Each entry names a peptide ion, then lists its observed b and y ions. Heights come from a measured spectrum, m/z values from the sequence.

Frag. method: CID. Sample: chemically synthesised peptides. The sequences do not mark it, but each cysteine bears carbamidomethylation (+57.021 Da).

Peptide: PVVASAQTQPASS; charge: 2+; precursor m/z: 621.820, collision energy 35
1050.558[9] [b11]; 947.443[4] [y10]; 882.468[100] [b9]; 876.406[2] [y9]; 789.374[2] [y8]
754.409[6] [b8]; 718.337[5] [y7]; 653.362[6] [b7]; 590.278[6] [y6]; 525.303[14] [b6]
489.230[4] [y5]; 454.266[2] [b5]; 367.234[2] [b4]; 361.172[65] [y4]; 296.197[3] [b3]
193.082[2] [y2]

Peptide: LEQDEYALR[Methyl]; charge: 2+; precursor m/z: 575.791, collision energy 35
1037.490[3] [y8]; 962.447[8] [b8]; 908.447[100] [y7]; 849.362[5] [b7]; 780.389[54] [y6]
778.325[7] [b6]; 665.362[23] [y5]; 615.262[12] [b5]; 536.319[42] [y4]; 519.249[16] [y8++]
486.219[12] [b4]; 454.727[86] [y7++]; 373.256[35] [y3]; 371.193[14] [b3]; 302.219[19] [y2]
243.134[32] [b2]; 189.135[7] [y1]

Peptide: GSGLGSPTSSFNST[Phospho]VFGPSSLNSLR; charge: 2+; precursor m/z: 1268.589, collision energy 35
1980.906[2] [y18]; 1879.859[5] [y17]; 1847.785[2] [b19]; 1792.827[10] [y16]; 1705.795[6] [y15]
1663.700[3] [b17]; 1606.678[7] [b16]; 1558.726[9] [y14]; 1459.610[3] [b15]; 1444.683[8] [y13]
1360.542[1] [b14]; 1357.651[5] [y12]; 1240.079[3] [y24++]; 1196.563[11] [y23++]; 1179.528[4] [b13]
1176.637[23] [y11]; 1168.052[4] [y22++]; 1111.510[9] [y21++]; 1092.496[7] [b12]; 1082.999[8] [y20++]
1077.569[90] [y10]; 1039.483[24] [y19++]; 990.957[6] [y18++]; 978.453[3] [b11]; 940.433[2] [y17++]
930.500[100] [y9]; 896.917[3] [y16++]; 873.479[32] [y8]; 831.384[2] [b10]; 776.426[3] [y7]
744.352[3] [b9]; 689.394[9] [y6]; 657.320[2] [b8]; 602.362[4] [y5]; 489.278[6] [y4]
459.220[1] [b6]; 375.235[3] [y3]

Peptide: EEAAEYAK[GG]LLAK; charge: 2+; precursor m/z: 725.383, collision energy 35
1303.653[45] [b11]; 1232.616[67] [b10]; 1191.673[25] [y10]; 1120.636[44] [y9]; 1119.532[22] [b9]
1049.599[60] [y8]; 1006.448[29] [b8]; 920.556[100] [y7]; 764.310[21] [b7]; 757.493[88] [y6]
693.273[38] [b6]; 686.456[69] [y5]; 660.862[22] [y11++]; 652.330[15] [b11++]; 616.812[9] [b10++]
596.340[76] [y10++]; 560.822[21] [y9++]; 560.269[4] [b9++]; 530.209[17] [b5]; 525.303[9] [y8++]
460.782[3] [y7++]; 444.318[58] [y4]; 401.167[12] [b4]; 331.234[39] [y3]; 330.130[15] [b3]
259.092[6] [b2]; 218.150[34] [y2]

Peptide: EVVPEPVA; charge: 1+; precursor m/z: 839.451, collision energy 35
750.403[21] [b7]; 611.340[7] [y6]; 554.282[7] [b5]; 512.271[100] [y5]; 328.187[2] [b3]
286.176[21] [y3]

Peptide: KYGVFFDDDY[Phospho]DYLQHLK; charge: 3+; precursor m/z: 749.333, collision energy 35
1721.677[2] [b13]; 1651.668[3] [y12]; 1608.593[5] [b12]; 1504.599[3] [y11]; 1445.530[11] [b11]
1389.572[5] [y10]; 1330.503[3] [b10]; 1274.545[4] [y9]; 1159.518[5] [y8]; 1087.473[9] [b9]
1059.448[100] [y16++]; 1050.443[39] [b16++]; 993.901[32] [b15++]; 977.917[47] [y15++]; 972.446[15] [b8]
949.406[13] [y14++]; 925.371[6] [b14++]; 916.489[17] [y7]; 899.872[44] [y13++]; 861.342[8] [b13++]
857.419[22] [b7]; 826.337[23] [y12++]; 804.800[7] [b12++]; 801.462[14] [y6]; 752.803[3] [y11++]
742.392[6] [b6]; 723.268[44] [b11++]; 695.290[20] [y10++]; 665.755[14] [b10++]; 638.398[30] [y5]
637.776[16] [y9++]; 595.324[11] [b5]; 580.263[18] [y8++]; 544.240[4] [b9++]; 525.314[20] [y4]
486.727[5] [b8++]; 458.748[4] [y7++]; 448.255[11] [b4]; 429.213[2] [b7++]; 401.235[8] [y6++]
397.256[18] [y3]; 371.700[3] [b6++]; 349.187[2] [b3]; 319.703[2] [y5++]; 298.166[2] [b5++]
292.166[2] [b2]; 263.161[2] [y4++]; 260.197[4] [y2]

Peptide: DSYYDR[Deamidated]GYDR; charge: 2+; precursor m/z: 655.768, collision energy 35
1136.417[6] [b9]; 1108.469[9] [y8]; 1021.390[12] [b8]; 945.406[83] [y7]; 858.326[4] [b7]
801.305[15] [b6]; 782.343[69] [y6]; 667.316[29] [y5]; 644.220[23] [b5]; 598.254[12] [y9++]
554.738[100] [y8++]; 529.193[30] [b4]; 511.199[22] [b8++]; 510.231[87] [y4]; 473.207[8] [y7++]
453.209[17] [y3]; 366.130[28] [b3]; 290.146[23] [y2]; 203.066[3] [b2]

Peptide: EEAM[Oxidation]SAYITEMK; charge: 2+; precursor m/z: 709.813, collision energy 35
1272.512[3] [b11]; 1160.533[15] [y10]; 1141.472[4] [b10]; 1089.495[14] [y9]; 1012.429[4] [b9]
942.460[73] [y8]; 911.382[7] [b8]; 855.428[31] [y7]; 798.297[4] [b7]; 784.391[100] [y6]
645.291[3] [y11++]; 635.234[8] [b6]; 621.328[65] [y5]; 580.770[32] [y10++]; 564.197[2] [b5]
545.251[14] [y9++]; 508.244[71] [y4]; 477.165[4] [b4]; 407.196[13] [y3]; 330.130[2] [b3]
278.153[11] [y2]; 259.092[3] [b2]

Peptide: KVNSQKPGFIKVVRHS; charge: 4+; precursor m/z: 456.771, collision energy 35
741.931[4] [y13++]; 725.442[5] [y6]; 685.399[8] [b6]; 634.385[8] [y11++]; 614.364[24] [b11++]
597.347[28] [y5]; 573.677[22] [b15+++]; 570.338[90] [y10++]; 565.993[100] [y15+++]; 557.304[9] [b5]
550.317[9] [b10++]; 532.970[53] [y14+++]; 527.991[8] [b14+++]; 521.811[10] [y9++]; 498.278[29] [y4]
494.956[5] [y13+++]; 493.775[5] [b9++]; 475.957[3] [b13+++]; 442.935[20] [b12+++]; 429.246[8] [b4]
423.259[7] [y11+++]; 420.240[2] [b8++]; 419.767[7] [y7++]; 409.912[1] [b11+++]; 399.210[6] [y3]
391.730[2] [b7++]; 380.561[50] [y10+++]; 363.224[7] [y6++]; 343.203[2] [b6++]; 342.214[2] [b3]
299.177[28] [y5++]; 249.643[1] [y4++]; 243.109[2] [y2]; 228.171[1] [b2]

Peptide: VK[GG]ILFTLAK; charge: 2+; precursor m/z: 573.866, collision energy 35
1047.656[2] [y8]; 1000.619[8] [b8]; 929.582[7] [b7]; 816.498[3] [b6]; 805.518[100] [y7]
715.450[5] [b5]; 692.434[36] [y6]; 579.350[7] [y5]; 568.382[2] [b4]; 524.332[22] [y8++]
500.813[2] [b8++]; 455.298[16] [b3]; 432.282[10] [y4]; 408.753[2] [b6++]; 342.214[17] [b2]
331.234[5] [y3]; 218.150[3] [y2]

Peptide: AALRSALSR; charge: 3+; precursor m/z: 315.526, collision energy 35
570.336[1] [b6]; 437.267[20] [y8++]; 401.748[100] [y7++]; 385.730[1] [b8++]; 375.235[6] [y3]
345.206[3] [y6++]; 342.214[2] [b7++]; 285.672[4] [b6++]; 262.151[4] [y2]; 143.081[7] [b2]